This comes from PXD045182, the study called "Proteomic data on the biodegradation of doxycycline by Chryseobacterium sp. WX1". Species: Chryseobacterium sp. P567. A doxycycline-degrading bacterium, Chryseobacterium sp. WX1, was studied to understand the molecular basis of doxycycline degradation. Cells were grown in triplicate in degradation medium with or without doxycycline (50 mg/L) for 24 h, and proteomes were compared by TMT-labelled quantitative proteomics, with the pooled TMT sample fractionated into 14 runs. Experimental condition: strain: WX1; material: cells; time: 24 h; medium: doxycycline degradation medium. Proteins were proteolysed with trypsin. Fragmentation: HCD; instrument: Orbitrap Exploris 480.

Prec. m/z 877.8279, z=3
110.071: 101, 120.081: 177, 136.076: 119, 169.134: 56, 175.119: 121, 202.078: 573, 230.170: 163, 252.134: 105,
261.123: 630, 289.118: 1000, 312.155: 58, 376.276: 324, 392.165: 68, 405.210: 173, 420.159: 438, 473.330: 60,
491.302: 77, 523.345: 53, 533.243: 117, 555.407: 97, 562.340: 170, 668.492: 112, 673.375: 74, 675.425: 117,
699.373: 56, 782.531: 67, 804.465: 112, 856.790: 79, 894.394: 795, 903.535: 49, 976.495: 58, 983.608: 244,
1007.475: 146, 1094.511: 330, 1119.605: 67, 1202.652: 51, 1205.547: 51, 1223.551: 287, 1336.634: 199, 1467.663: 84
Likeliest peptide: (tmt)-VILINSNPATIM(ox)TDVEIADK(tmt)
How sure: 99%
Close rivals: none
Chemical formula: C110[13C]8H201N25[15N]2O37S
Precursor mass error: +0.5 ppm
Bond coverage: 11 of 19
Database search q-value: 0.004
Observed mass: 2630.462 Da
Annotated peaks:
y1+: 376.276
b7+: 983.608
y3+: 562.340
tag ion: 230.170
y4+: 675.425
y5+: 804.465
b4+: 668.492
b3+: 555.407
y2+: 491.302
y8+: 1119.605
b5+: 782.531
y9-CH4SO+: 1202.652
y6+: 903.535